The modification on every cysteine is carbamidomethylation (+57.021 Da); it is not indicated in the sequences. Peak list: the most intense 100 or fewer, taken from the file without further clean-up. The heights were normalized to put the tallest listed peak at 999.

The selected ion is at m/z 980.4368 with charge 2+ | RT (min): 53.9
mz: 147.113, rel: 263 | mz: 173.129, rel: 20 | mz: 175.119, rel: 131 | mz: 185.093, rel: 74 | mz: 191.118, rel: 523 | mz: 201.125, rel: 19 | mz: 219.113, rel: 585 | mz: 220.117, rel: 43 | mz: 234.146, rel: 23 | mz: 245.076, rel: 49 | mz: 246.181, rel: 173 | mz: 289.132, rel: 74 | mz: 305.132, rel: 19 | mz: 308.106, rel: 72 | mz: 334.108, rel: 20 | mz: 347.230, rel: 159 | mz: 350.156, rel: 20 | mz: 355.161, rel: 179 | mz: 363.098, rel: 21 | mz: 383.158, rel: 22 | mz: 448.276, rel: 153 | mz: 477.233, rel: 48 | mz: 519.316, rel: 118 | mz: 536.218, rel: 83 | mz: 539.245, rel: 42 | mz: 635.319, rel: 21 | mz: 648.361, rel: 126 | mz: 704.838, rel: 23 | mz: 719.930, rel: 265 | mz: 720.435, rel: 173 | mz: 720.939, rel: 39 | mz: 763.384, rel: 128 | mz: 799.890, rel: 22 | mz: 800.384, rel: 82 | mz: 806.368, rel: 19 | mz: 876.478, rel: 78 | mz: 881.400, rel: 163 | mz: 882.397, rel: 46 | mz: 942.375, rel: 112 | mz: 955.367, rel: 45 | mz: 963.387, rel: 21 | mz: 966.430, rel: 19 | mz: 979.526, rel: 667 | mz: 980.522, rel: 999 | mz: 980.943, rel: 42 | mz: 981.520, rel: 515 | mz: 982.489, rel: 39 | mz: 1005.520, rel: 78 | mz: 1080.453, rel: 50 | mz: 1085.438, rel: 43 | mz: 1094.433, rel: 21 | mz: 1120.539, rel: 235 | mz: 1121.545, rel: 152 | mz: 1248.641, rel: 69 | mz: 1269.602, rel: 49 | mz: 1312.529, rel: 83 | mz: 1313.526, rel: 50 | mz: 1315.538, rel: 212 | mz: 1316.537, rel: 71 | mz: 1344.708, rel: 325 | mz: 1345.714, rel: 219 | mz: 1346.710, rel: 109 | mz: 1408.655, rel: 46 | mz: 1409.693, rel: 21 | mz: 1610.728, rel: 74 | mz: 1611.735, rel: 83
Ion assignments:
ion	m/z
y1	147.113
y2	246.181
y3	347.230
y4	448.276
y5	519.316
y6	648.361
y7	763.384
y8	876.478
y9	1005.520
y10	1120.539
y11	1248.641
y12	1408.655
y12++	704.838
y14	1610.728
b2	219.113
b3	350.156
b8	955.367
b11	1312.529
a2	191.118
int TV-CO	173.129
int TV	201.125
int DE	245.076
int CK	289.132
int MSD	334.108
int SDC	363.098
b2 isotope	220.117
y10 isotope	1121.545
b11 isotope	1313.526
y14 isotope	1611.735
Best match: AFMSDCKDELDEATTVK
Assignment confidence: 0.99
PTMs: only the fixed ones
Chemical formula: C81H130N20O32S2
Monoisotopic mass: 1958.8601 Da
Mass error: -0.6 ppm
Intensity explained: 41%
Cleavages seen: 14 of 16
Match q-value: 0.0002
Precursor neutral mass: 1958.859 Da

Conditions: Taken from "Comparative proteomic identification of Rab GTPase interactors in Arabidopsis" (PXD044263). Species sampled: Arabidopsis thaliana. Sample conditions: strain: Col-0; material: roots; treatment: naphthyl acetic acid; dose: 5 µM; time: 3 days after treatment (17 days growth); medium: 0.3x Murashige and Skoog, 1% sucrose, liquid; extract: anti-GFP co-immunoprecipitation of crosslinked microsomes. Proteolytic enzyme: trypsin. Source instrument: Q Exactive.